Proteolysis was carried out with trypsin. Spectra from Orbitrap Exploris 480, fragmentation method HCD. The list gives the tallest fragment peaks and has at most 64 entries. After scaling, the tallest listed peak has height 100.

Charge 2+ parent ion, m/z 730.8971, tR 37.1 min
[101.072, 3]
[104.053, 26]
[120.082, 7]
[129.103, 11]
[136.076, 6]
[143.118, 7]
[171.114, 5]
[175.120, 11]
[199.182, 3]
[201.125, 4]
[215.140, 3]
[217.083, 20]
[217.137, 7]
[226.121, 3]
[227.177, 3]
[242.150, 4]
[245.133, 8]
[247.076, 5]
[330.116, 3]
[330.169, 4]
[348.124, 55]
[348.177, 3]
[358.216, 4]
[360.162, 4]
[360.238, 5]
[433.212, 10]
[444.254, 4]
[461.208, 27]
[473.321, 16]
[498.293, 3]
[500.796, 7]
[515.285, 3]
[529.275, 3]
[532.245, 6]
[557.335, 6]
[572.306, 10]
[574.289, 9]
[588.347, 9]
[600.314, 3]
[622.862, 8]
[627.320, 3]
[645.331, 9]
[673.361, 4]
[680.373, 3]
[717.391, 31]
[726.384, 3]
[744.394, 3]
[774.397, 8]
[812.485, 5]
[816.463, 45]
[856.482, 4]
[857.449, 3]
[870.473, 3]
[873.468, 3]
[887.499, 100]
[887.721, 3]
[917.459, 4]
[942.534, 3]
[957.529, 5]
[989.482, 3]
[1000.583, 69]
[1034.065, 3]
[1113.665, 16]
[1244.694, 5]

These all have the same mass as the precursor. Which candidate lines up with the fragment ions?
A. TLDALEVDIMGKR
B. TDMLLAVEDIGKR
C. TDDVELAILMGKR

TDMLLAVEDIGKR, choice B.

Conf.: 0.99
Assigned peaks:
m/z 175.120: y1
m/z 360.238: y3
m/z 473.321: y4
m/z 588.347: y5
m/z 717.391: y6
m/z 816.463: y7
m/z 887.499: y8
m/z 444.254: y8²⁺
m/z 1000.583: y9
m/z 500.796: y9²⁺
m/z 1113.665: y10
m/z 557.335: y10²⁺
m/z 1244.694: y11
m/z 622.862: y11²⁺
m/z 680.373: y12²⁺
m/z 217.083: b2
m/z 348.124: b3
m/z 461.208: b4
m/z 574.289: b5
m/z 645.331: b6
m/z 744.394: b7
m/z 870.473: y8-NH3
m/z 330.116: b3-H2O
m/z 627.320: b6-H2O
m/z 726.384: b7-H2O
m/z 433.212: a4
m/z 143.118: int AV-CO
m/z 171.114: int AV
m/z 199.182: int LL-CO
m/z 217.137: int ML-CO
m/z 227.177: int LL
m/z 245.133: int ML
m/z 247.076: int DM
m/z 358.216: int MLL
m/z 360.162: int DML
m/z 104.053: immonium M